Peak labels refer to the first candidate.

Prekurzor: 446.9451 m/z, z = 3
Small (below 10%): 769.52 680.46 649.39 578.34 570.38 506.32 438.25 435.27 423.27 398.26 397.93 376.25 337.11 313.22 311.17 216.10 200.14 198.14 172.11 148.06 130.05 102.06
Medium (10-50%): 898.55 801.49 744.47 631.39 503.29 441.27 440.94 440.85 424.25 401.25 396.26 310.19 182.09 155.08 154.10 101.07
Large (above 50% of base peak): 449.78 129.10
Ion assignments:
y1: 148.06
y4: 503.29
y5: 631.39
y6: 744.47
y7: 801.49
y7 2+: 401.25
y8: 898.55
y8 2+: 449.78
y9 2+: 506.32
y10 2+: 570.38
y1-H2O: 130.05
b2-H2O: 182.09
b3-H2O: 310.19
b3-NH3: 311.17
b4-H2O: 423.27
b4-NH3: 424.25
a1: 101.07
a2: 172.11
precursor-H2O 3+: 440.94
internal-PG: 155.08
internal-AK: 200.14
internal-AKI: 313.22
internal-KIPG: 396.26
immonium E: 102.06
Suggested sequence: QAKIPGLKRKAE, probability 0.99
Mods: none | Elemental formula: C59H107N19O16 | Theoretical neutral mass: 1337.8143 Da | Mass error: -0.6 ppm | Matched intensity: 63% | Cleavages seen: 8 of 11 | Protein match: Reticulon-4 (RTN4, Q9NQC3) | Organism: Homo sapiens | Measured neutral mass: 1337.813 Da | Residues the ladder does not order: Q1-A2, R9-A11

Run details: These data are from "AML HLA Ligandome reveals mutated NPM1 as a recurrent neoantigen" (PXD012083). Sample: Homo sapiens. Sample conditions: material: peripheral blood mononuclear cells; clinical group: acute myeloid leukemia; extract: HLA-bound peptides (immunoprecipitation). The samples were not digested with a protease. Peptide fragmentation: HCD.